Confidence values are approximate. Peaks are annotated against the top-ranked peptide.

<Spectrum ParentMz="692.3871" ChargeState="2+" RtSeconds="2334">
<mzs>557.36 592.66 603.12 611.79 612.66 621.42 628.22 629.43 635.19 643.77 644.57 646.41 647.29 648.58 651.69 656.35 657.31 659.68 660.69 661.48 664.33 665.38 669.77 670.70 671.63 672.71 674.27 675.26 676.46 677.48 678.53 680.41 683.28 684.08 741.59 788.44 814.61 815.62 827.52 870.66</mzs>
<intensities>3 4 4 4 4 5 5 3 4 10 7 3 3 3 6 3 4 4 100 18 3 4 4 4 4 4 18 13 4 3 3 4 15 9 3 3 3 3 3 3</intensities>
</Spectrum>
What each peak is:
  683.28 precursor-H2O(2+)
  643.77 y12(2+)
  557.36 y5
  741.59 y7
  827.52 b8
Putative IDs: {"PPATM[+15.9949]ELAVAVLR": "40%"}
Measured neutral mass: 1382.760 Da

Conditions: Sample source (organism): Homo sapiens. Conditions of this sample: strain: HEK293T; material: cells; treatment: bait: MALAT1-targeting guide RNA; method: CARPID proximity labelling, LC-MS/MS. Cleaved with trypsin. MS2 resolution: low (0.5 m/z tolerance).